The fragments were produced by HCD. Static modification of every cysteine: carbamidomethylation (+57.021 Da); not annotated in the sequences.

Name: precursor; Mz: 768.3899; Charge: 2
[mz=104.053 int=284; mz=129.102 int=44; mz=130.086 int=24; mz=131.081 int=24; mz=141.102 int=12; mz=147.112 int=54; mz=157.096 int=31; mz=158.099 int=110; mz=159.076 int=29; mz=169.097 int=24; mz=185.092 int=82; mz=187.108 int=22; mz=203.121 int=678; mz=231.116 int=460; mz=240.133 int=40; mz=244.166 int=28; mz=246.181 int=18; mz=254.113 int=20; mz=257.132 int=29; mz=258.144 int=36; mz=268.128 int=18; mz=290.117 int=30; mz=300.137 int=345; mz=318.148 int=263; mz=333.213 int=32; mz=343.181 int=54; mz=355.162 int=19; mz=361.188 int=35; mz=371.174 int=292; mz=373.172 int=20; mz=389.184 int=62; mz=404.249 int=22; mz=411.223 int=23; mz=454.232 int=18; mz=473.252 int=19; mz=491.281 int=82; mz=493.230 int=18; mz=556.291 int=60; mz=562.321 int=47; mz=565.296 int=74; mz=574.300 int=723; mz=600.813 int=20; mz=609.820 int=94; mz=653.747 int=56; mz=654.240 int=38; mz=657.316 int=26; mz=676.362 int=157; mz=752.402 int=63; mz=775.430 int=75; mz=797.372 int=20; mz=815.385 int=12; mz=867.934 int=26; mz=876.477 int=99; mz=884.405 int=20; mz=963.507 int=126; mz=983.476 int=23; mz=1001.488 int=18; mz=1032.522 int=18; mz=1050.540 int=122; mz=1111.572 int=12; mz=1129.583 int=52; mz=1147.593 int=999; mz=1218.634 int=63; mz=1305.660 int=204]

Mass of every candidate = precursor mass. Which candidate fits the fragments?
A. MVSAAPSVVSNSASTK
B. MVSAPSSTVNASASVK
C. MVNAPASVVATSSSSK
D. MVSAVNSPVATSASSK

B, which is MVSAPSSTVNASASVK.

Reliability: 0.99
Fragment matches: 147.112 -> y1; 246.181 -> y2; 333.213 -> y3; 404.249 -> y4; 491.281 -> y5; 562.321 -> y6; 676.362 -> y7; 775.430 -> y8; 876.477 -> y9; 963.507 -> y10; 1050.540 -> y11; 1147.593 -> y12; 574.300 -> y12(2+); 1218.634 -> y13; 609.820 -> y13(2+); 1305.660 -> y14; 231.116 -> b2; 318.148 -> b3; 389.184 -> b4; 129.102 -> y1-H2O; 130.086 -> y1-NH3; 473.252 -> y10-H2O(2+); 1032.522 -> y11-H2O; 1129.583 -> y12-H2O; 565.296 -> y12-H2O(2+); 600.813 -> y13-H2O(2+); 300.137 -> b3-H2O; 371.174 -> b4-H2O; 203.121 -> a2; 361.188 -> a4; 131.081 -> internal SA-CO; 141.102 -> internal AP-CO; 157.096 -> internal PS-CO; 159.076 -> internal SA; 169.097 -> internal AP; 185.092 -> internal PS; 187.108 -> internal VS; 240.133 -> internal VSA-H2O; 258.144 -> internal VSA; 373.172 -> internal PSST; 104.053 -> imm. M